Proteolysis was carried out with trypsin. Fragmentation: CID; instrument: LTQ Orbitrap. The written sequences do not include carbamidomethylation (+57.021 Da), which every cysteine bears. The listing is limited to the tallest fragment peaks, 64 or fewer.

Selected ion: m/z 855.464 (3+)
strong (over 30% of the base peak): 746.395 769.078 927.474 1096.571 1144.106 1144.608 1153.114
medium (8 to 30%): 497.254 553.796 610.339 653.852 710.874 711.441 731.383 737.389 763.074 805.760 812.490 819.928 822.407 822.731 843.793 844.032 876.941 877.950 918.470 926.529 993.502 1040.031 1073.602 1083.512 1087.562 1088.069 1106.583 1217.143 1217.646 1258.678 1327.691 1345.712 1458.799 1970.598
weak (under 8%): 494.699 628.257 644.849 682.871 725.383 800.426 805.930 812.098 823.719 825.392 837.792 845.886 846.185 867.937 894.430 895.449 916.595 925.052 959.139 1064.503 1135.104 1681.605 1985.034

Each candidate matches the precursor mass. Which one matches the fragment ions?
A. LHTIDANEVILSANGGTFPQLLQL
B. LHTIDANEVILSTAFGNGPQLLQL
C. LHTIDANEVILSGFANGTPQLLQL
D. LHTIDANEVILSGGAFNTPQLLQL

Answer: D
Matching the b and y ions to the spectrum gives 19 for A, 17 for B, 19 for C and 22 for D.

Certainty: almost certain, 99%
Assigned peaks: 497.254 -> b9^2; 553.796 -> b10^2; 610.339 -> b11^2; 644.849 -> b12-H2O^2; 653.852 -> b12^2; 710.874 -> b14^2; 711.441 -> y6; 737.389 -> b15-H2O^2; 746.395 -> b15^2; 812.490 -> y7; 819.928 -> b16^2; 867.937 -> b17-H2O^2; 894.430 -> b8; 918.470 -> b18-H2O^2; 926.529 -> y8; 927.474 -> b18^2; 993.502 -> b9; 1040.031 -> b20^2; 1073.602 -> y9; 1087.562 -> b21-H2O^2; 1088.069 -> b21-H2O^2 M+1; 1096.571 -> b21^2; 1106.583 -> b10; 1144.106 -> b22-H2O^2; 1144.608 -> b22-NH3^2; 1153.114 -> b22^2; 1217.143 -> b23^2; 1217.646 -> y23-NH3^2; 1258.678 -> y12; 1327.691 -> y13-H2O; 1345.712 -> y13; 1458.799 -> y14